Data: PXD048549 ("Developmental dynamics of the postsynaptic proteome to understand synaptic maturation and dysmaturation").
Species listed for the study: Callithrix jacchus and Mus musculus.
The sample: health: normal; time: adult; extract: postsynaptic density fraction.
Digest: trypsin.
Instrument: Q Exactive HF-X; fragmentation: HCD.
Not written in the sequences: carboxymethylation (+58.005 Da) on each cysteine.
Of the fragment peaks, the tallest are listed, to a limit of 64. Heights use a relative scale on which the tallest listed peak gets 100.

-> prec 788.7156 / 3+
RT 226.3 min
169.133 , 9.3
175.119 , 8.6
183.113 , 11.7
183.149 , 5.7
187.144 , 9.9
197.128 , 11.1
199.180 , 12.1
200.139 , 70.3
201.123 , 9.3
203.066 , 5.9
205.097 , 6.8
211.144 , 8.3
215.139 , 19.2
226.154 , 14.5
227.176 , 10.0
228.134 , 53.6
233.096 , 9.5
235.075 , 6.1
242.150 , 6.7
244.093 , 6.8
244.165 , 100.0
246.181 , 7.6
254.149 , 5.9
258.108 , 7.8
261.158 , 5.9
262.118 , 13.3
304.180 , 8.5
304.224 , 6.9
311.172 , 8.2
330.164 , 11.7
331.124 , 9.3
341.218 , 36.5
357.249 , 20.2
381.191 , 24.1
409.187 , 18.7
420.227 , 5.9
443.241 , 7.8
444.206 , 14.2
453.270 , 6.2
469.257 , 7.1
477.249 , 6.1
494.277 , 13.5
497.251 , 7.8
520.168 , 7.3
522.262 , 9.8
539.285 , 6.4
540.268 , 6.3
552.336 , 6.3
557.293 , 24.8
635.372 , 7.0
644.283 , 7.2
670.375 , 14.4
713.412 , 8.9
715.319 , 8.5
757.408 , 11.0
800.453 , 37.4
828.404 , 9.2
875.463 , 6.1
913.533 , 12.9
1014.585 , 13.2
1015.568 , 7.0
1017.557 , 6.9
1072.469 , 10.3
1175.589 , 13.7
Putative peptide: NLITDICTEQCTLSDQLLPK - 0.99
Elemental formula: C99H166N24O38S2; Theoretical neutral mass: 2363.1236 Da; Share of listed intensity explained: 68%; Bond coverage: 11 of 19; Measured neutral mass: 2363.125 Da; Order taken from the database: N1-L2, T4-D5, C7-Q10, D15-L17, P19-K20
Fragment matches:
244.165  y2
357.249  y3
713.412  y6
800.453  y7
913.533  y8
1014.585  y9
1175.589  y10
228.134  b2
341.218  b3
557.293  b5
670.375  b6
226.154  y2-H2O
539.285  b5-H2O
540.268  b5-NH3
200.139  a2
183.113  int. LS-H2O
183.149  int. LP-CO
187.144  int. IT-CO
197.128  int. IT-H2O
199.180  int. LI-CO
201.123  int. LS
203.066  int. SD
211.144  int. LP
215.139  int. IT
227.176  int. LI
242.150  int. QL
244.093  int. DQ
258.108  int. EQ
330.164  int. ITD
331.124  int. SDQ
444.206  int. LSDQ
520.168  int. CTEQ